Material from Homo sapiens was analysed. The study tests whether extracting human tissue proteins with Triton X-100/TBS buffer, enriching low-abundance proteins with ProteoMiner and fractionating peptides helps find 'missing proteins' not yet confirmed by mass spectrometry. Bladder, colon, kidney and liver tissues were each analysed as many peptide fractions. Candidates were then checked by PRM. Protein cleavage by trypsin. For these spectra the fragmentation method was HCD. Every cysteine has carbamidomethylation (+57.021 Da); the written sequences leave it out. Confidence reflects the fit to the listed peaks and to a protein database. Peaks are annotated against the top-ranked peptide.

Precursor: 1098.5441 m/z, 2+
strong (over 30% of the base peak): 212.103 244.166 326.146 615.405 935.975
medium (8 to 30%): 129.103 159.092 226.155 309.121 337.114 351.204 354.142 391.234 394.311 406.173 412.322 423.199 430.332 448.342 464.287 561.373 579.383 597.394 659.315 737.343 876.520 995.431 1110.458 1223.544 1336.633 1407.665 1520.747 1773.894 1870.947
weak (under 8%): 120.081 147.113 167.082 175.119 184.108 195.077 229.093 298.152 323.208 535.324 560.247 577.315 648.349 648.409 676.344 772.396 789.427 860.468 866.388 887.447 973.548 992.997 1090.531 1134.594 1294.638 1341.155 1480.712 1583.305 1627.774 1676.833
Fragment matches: y1 +K = 147.113 | y2 +P = 244.166 | y3 +F = 391.234 | y4 +W = 577.315 | y5 +C = 737.343 | y6 +E = 866.388 | y7 +E = 995.431 | y8 +D = 1110.458 | y9 +L = 1223.544 | y10 +L = 1336.633 | y11 +A = 1407.665 | y12 +L = 1520.747 | y14 +GV = 1676.833 | y15 +P = 1773.894 | y15^2+ = 887.447 | y16 +P = 1870.947 | y16^2+ = 935.975 | y17^2+ +N = 992.997 | b2 +PN = 212.103 | b3 +N = 326.146 | b4 +P = 423.199 | b7 +PGV = 676.344 | b8 +L = 789.427 | b9 +A = 860.468 | b10 +L = 973.548 | y1-18 = 129.103 | y2-18 = 226.155 | b2-17 = 195.077 | b3-17 = 309.121 | b4-17 = 406.173 | b6-17 = 560.247 | b7-17 = 659.315 | b8-17 = 772.396 | a2 = 184.108 | a3 = 298.152 | a7 = 648.349 | internal NN = 229.093 | internal PPGV = 351.204 | internal PPGVL = 464.287 | internal PPGVLA = 535.324 | imm. F = 120.081 | imm. W = 159.092
Proposed peptides: {"PNNPPGVLALLDEECWFPK": 0.90}
Modified residues: only the fixed ones; Formula: C101H150N24O29S; Calculated mass: 2195.0721 Da; Bond coverage: 16 of 18; Measured neutral mass: 2195.074 Da